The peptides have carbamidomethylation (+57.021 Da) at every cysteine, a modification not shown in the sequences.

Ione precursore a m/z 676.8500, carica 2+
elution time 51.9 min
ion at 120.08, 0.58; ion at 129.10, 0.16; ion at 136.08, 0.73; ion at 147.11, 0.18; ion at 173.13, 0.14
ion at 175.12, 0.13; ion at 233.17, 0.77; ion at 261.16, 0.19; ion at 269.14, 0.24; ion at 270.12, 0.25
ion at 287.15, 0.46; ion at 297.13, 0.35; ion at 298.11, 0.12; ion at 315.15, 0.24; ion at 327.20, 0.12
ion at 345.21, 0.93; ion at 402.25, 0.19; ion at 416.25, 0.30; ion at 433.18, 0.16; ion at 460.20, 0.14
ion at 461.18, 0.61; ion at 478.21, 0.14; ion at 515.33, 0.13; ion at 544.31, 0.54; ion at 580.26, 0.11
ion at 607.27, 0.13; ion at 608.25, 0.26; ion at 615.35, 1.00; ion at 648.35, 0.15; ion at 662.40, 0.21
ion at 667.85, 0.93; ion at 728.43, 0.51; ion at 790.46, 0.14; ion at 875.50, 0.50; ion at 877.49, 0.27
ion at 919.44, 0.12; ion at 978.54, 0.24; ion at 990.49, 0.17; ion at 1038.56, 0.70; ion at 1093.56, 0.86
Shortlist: {"QWYFIAGAAPTK": 0.90}
Modifications: none | Elemental formula: C66H93N15O16 | Theoretical neutral mass: 1351.6925 Da | Error: -5.2 ppm | Matched intensity: 76% | Backbone bonds with an ion: 8 of 11 | Species: Homo sapiens | Measured neutral mass: 1351.685 Da
Annotated peaks:
y1 +K	147.11
y3 +PT	345.21
y4 +A	416.25
y6 +GA	544.31
y7 +A	615.35
y8 +I	728.43
y9 +F	875.50
y10 +Y	1038.56
b2 +QW	315.15
b3 +Y	478.21
y1-H2O	129.10
y3-H2O	327.20
b2-H2O	297.13
b3-H2O	460.20
b3-NH3	461.18
b4-H2O	607.27
b4-NH3	608.25
b8-H2O	919.44
b9-H2O	990.49
a2	287.15
p-H2O(2+)	667.85
int FI-CO	233.17
int FI	261.16
immonium F	120.08
immonium Y	136.08

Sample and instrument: Sample: Homo sapiens. The spectra were recorded with HCD fragmentation.